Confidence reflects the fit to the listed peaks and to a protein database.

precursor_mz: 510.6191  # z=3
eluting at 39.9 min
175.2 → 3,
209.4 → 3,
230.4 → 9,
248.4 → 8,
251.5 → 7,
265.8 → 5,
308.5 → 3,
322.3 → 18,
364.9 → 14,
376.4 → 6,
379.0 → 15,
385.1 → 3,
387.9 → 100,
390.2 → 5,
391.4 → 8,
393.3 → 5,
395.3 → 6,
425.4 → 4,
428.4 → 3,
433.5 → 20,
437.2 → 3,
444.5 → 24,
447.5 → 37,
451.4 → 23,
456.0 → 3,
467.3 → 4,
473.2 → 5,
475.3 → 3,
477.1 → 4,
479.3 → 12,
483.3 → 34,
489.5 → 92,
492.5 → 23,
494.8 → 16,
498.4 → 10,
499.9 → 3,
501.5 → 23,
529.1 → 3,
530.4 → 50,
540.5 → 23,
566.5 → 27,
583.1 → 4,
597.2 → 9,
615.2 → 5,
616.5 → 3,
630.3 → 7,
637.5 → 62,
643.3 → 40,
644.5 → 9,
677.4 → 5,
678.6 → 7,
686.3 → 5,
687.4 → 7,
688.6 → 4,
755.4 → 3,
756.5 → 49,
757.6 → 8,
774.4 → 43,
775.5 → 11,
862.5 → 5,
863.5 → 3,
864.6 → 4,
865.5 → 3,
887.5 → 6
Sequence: [TMT6plex]-YHIIHADIYR
Confidence in the match: near certain
Other contenders: none in contention
Precursor error: +0.1 ppm | Intensity explained: 60% | Taxon: Homo sapiens | Neutral mass: 1528.835 Da
Labelled peaks: 175.2 y1 | 322.3 b3 2+ or b6 3+ | 379.0 b4 2+ or y6-H2O 2+ | 387.9 y6 2+ | 393.3 b1 | 433.5 y3-H2O | 444.5 y7 2+ | 447.5 b5 2+ | 451.4 y3 | 530.4 b2 | 540.5 b7 2+ | 566.5 y4 | 597.2 b8 2+ | 637.5 y5 | 643.3 b3 | 678.6 b9 2+ | 756.5 b4 | 757.6 b4 13C | 774.4 y6 | 775.5 y6 13C | 887.5 y7

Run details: Sample organism: Homo sapiens. Sample conditions: material: cells; health: high grade serous ovarian cancer; extract: acetyl-lysine peptide enrichment (acetylome); multiplexed conditions: cell line pairs (platinum-sensitive and resistant), carboplatin 8 h, 24 h or vehicle, plus bridge channel. The proteins underwent trypsin digestion. Instrument = Orbitrap Fusion; fragmentation = CID. Fragment masses are of low resolution, good to about 0.5 m/z.